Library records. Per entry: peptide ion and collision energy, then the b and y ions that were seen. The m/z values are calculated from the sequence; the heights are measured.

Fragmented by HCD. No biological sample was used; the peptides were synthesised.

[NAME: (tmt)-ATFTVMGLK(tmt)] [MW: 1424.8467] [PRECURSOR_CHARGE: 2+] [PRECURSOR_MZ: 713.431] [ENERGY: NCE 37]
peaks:
301.207	72.02 (b1)
376.276	100.00 (y1)
402.255	48.00 (b2)
489.360	22.00 (y2)
546.381	87.01 (y3)
549.323	37.01 (b3)
650.371	62.99 (b4)
677.422	77.98 (y4)
749.440	54.98 (b5)
776.490	27.00 (y5)
877.538	28.00 (y6)
880.480	28.00 (b6)
937.501	28.00 (b7)
1024.606	18.99 (y7)
1050.586	17.00 (b8)
1125.654	25.00 (y8)

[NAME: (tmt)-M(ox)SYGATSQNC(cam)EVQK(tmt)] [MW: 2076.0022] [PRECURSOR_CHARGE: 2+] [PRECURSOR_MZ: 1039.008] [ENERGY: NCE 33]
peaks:
376.276	97.02 (y1)
377.206	33.01 (b1)
464.238	18.01 (b2)
504.334	87.01 (y2)
603.403	52.98 (y3)
627.301	25.00 (b3)
684.322	10.00 (b4)
732.445	22.00 (y4)
856.407	18.99 (b6)
892.476	37.01 (y5)
1006.519	100.00 (y6)
1134.578	15.00 (y7)
1221.609	37.99 (y8)
1322.657	22.00 (y9)
1393.694	14.00 (y10)
1450.716	24.00 (y11)
1613.779	9.00 (y12)

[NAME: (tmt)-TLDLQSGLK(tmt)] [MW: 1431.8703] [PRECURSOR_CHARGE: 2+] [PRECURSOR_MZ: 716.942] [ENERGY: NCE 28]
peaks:
331.218	23.07 (b1)
376.276	38.45 (y1)
444.302	15.38 (b2)
546.381	23.07 (y3)
559.329	100.00 (b3)
633.413	30.76 (y4)
672.413	15.38 (b4)
761.472	23.07 (y5)
800.472	23.07 (b5)
874.556	69.24 (y6)
887.504	23.07 (b6)
989.583	15.38 (y7)
1102.667	7.69 (y8)

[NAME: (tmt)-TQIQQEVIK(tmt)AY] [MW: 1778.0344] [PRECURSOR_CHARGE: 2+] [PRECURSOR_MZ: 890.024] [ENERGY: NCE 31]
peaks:
331.218	22.00 (b1)
459.276	41.99 (b2)
572.361	33.01 (b3)
610.376	40.99 (y3)
700.419	29.00 (b4)
723.460	29.00 (y4)
763.969	100.00 (b9 2+)
799.488	60.01 (b10 2+)
822.529	21.00 (y5)
828.478	22.00 (b5)
951.571	17.00 (y6)
957.520	49.00 (b6)
1056.589	45.00 (b7)
1079.630	27.00 (y7)
1169.673	37.99 (b8)
1207.688	31.01 (y8)
1320.772	17.00 (y9)
1448.831	13.00 (y10)

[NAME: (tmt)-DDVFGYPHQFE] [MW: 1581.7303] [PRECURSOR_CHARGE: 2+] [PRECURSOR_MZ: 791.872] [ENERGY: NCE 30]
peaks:
148.060	7.00 (y1)
295.129	2.00 (y2)
345.197	6.00 (b1)
423.187	9.00 (y3)
460.224	14.00 (b2)
559.292	8.00 (b3)
560.246	8.00 (y4)
580.782	54.00 (b8 2+)
644.812	100.00 (b9 2+)
657.299	34.01 (y5)
706.361	10.00 (b4)
718.346	31.01 (b10 2+)
763.382	33.01 (b5)
820.362	2.00 (y6)
877.384	2.00 (y7)
926.446	75.00 (b6)
1023.498	4.00 (b7)
1123.521	1.00 (y9)
1160.557	11.00 (b8)

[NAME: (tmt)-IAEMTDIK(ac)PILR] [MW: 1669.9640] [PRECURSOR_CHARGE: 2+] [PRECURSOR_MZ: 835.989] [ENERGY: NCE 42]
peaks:
175.119	77.00 (y1)
288.203	15.00 (y2)
343.254	73.00 (b1)
401.287	3.00 (y3)
414.291	37.01 (b2)
498.340	40.99 (y4)
543.334	52.00 (b3)
668.445	18.01 (y5)
674.374	18.01 (b4)
775.422	12.00 (b5)
781.529	99.02 (y6)
890.449	100.00 (b6)
896.556	11.00 (y7)
997.604	7.00 (y8)
1003.533	23.00 (b7)
1128.645	15.00 (y9)
1173.639	12.00 (b8)
1257.687	7.00 (y10)
1328.724	29.00 (y11)